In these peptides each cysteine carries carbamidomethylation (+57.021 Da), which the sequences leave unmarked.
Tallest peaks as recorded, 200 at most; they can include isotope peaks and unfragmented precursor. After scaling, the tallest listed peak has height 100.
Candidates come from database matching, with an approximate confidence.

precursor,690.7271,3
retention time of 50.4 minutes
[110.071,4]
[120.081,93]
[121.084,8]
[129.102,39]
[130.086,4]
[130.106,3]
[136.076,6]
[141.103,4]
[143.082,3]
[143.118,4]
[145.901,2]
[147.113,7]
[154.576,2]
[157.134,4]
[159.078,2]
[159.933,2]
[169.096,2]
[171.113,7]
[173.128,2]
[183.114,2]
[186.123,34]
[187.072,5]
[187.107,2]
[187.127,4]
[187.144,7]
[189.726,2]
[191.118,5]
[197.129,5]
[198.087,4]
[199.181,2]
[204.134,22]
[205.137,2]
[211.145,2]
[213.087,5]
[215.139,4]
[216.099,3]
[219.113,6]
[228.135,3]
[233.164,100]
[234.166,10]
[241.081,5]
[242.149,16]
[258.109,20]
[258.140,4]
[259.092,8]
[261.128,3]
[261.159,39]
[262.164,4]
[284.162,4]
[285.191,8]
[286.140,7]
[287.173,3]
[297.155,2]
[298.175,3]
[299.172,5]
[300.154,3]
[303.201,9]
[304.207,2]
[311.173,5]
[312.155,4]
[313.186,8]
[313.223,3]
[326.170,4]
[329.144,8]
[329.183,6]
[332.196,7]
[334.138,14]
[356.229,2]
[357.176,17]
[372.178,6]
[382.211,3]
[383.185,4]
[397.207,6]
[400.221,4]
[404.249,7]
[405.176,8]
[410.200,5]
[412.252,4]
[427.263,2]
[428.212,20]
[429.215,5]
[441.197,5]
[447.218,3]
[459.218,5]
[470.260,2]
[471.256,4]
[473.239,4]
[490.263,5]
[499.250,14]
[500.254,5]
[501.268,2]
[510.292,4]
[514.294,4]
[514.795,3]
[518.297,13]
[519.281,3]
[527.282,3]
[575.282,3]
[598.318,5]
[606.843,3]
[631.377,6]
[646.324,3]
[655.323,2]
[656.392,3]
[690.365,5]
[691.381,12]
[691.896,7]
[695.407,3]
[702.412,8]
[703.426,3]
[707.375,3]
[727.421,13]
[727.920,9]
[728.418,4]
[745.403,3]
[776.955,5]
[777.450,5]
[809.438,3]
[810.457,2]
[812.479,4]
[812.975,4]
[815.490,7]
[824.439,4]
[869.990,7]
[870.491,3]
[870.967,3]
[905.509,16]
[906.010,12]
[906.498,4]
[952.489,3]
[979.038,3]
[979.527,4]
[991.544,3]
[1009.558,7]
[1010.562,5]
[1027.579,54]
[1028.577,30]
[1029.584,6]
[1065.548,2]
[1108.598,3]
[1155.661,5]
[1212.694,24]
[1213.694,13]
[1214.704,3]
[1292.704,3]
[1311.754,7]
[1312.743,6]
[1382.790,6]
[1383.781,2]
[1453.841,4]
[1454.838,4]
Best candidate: LFADAVAAVGKPDIAINTVGK
Confidence in the match: firm, 99%
Other candidates: n/a
Molecular formula: C94H156N24O28 | Calculated mass: 2069.1521 Da | Bonds covered: 19 of 20
Peak identities: 120.081 -> imm(F) | 121.084 -> imm(F) isotope | 129.102 -> y1-H2O | 130.086 -> y1-NH3 | 130.106 -> y1-H2O isotope | 143.082 -> int(AA) | 143.118 -> int(AV-CO) | 147.113 -> y1 | 159.078 -> int(AD-CO) | 171.113 -> int(AV) | 186.123 -> y2-H2O | 187.072 -> int(AD) | 187.107 -> y2-NH3 | 187.127 -> y2-H2O isotope | 191.118 -> int(FA-CO) | 198.087 -> int(NT-H2O) | 204.134 -> y2 | 205.137 -> y2 isotope | 213.087 -> int(PD) | 216.099 -> int(NT) | 219.113 -> int(FA) | 228.135 -> int(IN) | 233.164 -> a2 | 234.166 -> a2 isotope | 242.149 -> int(AVA) | 258.109 -> int(ADA) | 261.159 -> b2 | 262.164 -> b2 isotope | 285.191 -> y3-H2O | 286.140 -> int(DAV) | 299.172 -> int(AIN) | 300.154 -> int(DIA) | 303.201 -> y3 | 304.207 -> y3 isotope | 311.173 -> int(INT-H2O) | 313.186 -> int(AVAA) | 326.170 -> int(PDI) | 329.183 -> int(INT) | 332.196 -> b3 | 334.138 -> int(FAD) | 356.229 -> int(AVGK) | 357.176 -> int(ADAV) | 397.207 -> int(PDIA) | 400.221 -> int(AINT) | 404.249 -> y4 | 405.176 -> int(FADA) | 412.252 -> int(IAIN) | 447.218 -> b4 | 501.268 -> y5-NH3 | 510.292 -> int(PDIAI) | 514.294 -> y10 2+ | 514.795 -> y10 2+ isotope | 518.297 -> y5 | 606.843 -> y12 2+ | 631.377 -> y6 | 656.392 -> y13 2+ | 702.412 -> y7 | 727.421 -> y15 2+ | 727.920 -> y15 2+ isotope | 728.418 -> y15 2+ 2nd isotope | 776.955 -> y16 2+ | 777.450 -> y16 2+ isotope | 812.479 -> y17 2+ | 812.975 -> y17 2+ isotope | 815.490 -> y8 | 869.990 -> y18 2+ | 870.491 -> y18 2+ isotope | 905.509 -> y19 2+ | 906.010 -> y19 2+ isotope | 979.038 -> y20 2+ | 1009.558 -> y10-H2O | 1010.562 -> y10-H2O isotope | 1027.579 -> y10 | 1028.577 -> y10 isotope | 1029.584 -> y10 2nd isotope | 1155.661 -> y11 | 1212.694 -> y12 | 1213.694 -> y12 isotope | 1214.704 -> y12 2nd isotope | 1311.754 -> y13 | 1382.790 -> y14 | 1383.781 -> y14 isotope | 1453.841 -> y15 | 1454.838 -> y15 isotope

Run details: Proteins were cut into peptides with trypsin. The measurements used Q Exactive as the mass spectrometer and HCD for fragmentation.